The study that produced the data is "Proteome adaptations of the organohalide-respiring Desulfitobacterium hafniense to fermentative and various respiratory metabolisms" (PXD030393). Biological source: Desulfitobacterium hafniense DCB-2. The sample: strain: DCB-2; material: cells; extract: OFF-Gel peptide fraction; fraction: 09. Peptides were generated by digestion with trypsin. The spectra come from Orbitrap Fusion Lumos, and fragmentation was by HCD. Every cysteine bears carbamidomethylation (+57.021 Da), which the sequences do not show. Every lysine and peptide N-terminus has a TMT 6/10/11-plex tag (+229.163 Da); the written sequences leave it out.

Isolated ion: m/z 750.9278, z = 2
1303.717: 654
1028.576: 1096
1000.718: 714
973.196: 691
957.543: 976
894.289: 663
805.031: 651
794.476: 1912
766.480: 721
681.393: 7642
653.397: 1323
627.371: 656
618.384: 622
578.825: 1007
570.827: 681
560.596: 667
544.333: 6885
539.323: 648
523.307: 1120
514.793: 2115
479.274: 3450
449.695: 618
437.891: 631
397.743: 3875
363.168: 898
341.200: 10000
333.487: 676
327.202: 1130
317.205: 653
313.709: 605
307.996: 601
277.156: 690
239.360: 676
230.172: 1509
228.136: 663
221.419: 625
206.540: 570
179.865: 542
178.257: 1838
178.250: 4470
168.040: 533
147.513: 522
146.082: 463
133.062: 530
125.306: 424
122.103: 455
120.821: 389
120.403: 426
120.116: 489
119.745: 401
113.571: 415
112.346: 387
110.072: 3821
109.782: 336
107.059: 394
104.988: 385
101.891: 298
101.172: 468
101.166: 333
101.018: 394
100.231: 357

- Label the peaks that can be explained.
  H immonium 110.07
y_1 133.06
y_2-H2O 228.14
intact tag 230.17
IY internal 277.16
b_1 317.21
y_3-H2O 327.20
YAQ internal 363.17
b_5(2+) 397.74
b_6(2+) 479.27
b_7(2+) 514.79
b_3 544.33
b_8(2+) 578.83
a_4 653.40
b_4 681.39
a_5 766.48
b_5 794.48
b_6 957.54
b_7 1028.58

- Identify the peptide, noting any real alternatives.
  SLNHIYAQVIN
Estimated confidence: 0.99
Not ruled out: none close

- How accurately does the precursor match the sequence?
  Since the calculated m/z is 750.9222, the error works out to +7.4 ppm.